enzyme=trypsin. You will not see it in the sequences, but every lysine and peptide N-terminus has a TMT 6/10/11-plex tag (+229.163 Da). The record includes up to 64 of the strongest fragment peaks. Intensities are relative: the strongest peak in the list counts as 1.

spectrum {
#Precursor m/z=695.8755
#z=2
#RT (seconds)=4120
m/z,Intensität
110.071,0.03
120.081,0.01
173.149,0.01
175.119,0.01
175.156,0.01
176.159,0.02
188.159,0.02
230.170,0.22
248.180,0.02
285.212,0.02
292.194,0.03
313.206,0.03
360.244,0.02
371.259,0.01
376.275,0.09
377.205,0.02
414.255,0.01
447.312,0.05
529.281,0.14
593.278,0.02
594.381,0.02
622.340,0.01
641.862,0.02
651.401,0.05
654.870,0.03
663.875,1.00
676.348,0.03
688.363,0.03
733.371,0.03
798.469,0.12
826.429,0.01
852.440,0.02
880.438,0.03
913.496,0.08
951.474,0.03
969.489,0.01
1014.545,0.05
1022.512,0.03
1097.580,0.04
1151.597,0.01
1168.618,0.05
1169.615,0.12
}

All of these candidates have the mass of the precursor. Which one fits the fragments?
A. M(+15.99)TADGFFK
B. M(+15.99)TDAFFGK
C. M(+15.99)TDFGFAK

Answer: C

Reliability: 99%
Assigned peaks: 120.081 immonium F, 230.170 tag ion, 376.275 y1+, 377.205 b1+, 414.255 b2-CH4SO+, 447.312 y2+, 529.281 b3-CH4SO+, 593.278 b3+, 594.381 y3+, 651.401 y4+, 663.875 precursor-CH4SO++, 676.348 b4-CH4SO+, 733.371 b5-CH4SO+, 798.469 y5+, 880.438 b6-CH4SO+, 913.496 y6+, 951.474 b7-CH4SO+, 1014.545 y7+